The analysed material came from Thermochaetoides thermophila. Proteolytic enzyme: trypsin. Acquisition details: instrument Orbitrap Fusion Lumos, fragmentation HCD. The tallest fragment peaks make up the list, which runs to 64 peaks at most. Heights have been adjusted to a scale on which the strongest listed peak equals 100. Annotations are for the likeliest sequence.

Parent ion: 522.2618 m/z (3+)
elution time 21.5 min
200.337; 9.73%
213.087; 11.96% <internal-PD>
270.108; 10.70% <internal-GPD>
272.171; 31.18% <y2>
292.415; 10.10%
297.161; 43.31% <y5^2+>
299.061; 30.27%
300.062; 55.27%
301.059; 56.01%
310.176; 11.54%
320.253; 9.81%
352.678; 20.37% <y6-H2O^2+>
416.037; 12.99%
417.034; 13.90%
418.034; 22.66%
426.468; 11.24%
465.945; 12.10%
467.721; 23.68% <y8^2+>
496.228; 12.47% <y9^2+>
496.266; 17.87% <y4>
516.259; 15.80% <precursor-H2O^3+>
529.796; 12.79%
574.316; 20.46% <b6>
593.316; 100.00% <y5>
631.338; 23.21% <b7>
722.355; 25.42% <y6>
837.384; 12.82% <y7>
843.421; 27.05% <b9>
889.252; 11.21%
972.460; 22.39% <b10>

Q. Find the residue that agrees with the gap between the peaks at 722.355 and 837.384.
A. Taking the difference yields 115.029, in agreement with aspartate (D), residue mass 115.027.

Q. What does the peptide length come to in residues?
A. Number of residues: 15.

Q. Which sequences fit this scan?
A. KSSTGLGPDEPSHPR, 0.99

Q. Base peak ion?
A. The peak at m/z 593.316 belongs to y5, i.e. the last 5 residues (PSHPR), charge 1+.